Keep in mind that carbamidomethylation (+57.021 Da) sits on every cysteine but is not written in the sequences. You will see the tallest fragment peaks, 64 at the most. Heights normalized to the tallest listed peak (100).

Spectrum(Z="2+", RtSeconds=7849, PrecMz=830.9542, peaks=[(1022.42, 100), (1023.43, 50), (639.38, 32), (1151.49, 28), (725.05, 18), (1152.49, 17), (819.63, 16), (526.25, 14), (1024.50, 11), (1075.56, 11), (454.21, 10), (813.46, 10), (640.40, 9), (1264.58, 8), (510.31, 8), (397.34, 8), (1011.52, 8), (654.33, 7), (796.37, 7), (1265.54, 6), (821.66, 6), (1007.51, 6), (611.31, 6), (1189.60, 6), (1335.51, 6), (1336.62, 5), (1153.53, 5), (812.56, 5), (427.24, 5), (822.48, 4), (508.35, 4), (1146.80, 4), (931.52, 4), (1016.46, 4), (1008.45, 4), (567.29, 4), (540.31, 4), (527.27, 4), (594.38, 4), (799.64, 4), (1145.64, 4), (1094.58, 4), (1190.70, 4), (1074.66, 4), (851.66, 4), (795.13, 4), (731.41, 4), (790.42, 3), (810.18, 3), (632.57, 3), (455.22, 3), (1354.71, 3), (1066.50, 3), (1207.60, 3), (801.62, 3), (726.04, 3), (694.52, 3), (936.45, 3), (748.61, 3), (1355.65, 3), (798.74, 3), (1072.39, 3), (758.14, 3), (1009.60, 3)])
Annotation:
mz,ion
454.21,y(3)
567.29,y(4)
654.33,y(5)
796.37,y(7)
1022.42,y(9)
1151.49,y(10)
1264.58,y(11)
725.05,y(13)²⁺
397.34,b(4)
510.31,b(5)
639.38,b(6)
936.45,b(9)
1007.51,b(10)
1094.58,b(11)
1207.60,b(12)
1354.71,b(13)
1189.60,b(12)-H2O
611.31,a(6)
455.22,y(3)+i
640.40,b(6)+i
1008.45,b(10)+i
1023.43,y(9)+i
1152.49,y(10)+i
1190.70,b(12)-H2O+i
1265.54,y(11)+i
1355.65,b(13)+i
Matches: {"LVIALEPEAASIFCK": "possible, 50%", "LVIALEPEAASLFCK": "possible, 50%"}
Leucine and isoleucine cannot be told apart here.
Neutral mass: 1659.894 Da

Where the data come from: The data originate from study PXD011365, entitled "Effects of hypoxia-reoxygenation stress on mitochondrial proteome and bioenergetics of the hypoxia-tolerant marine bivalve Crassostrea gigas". The sample analysed here came from Magallana gigas. Conditions of this sample: material: gill mitochondria; extract: phosphoprotein-enriched mitochondrial proteins. Digestion was done with trypsin. How were the ions fragmented? By CID. Fragment tolerance: 0.5 m/z.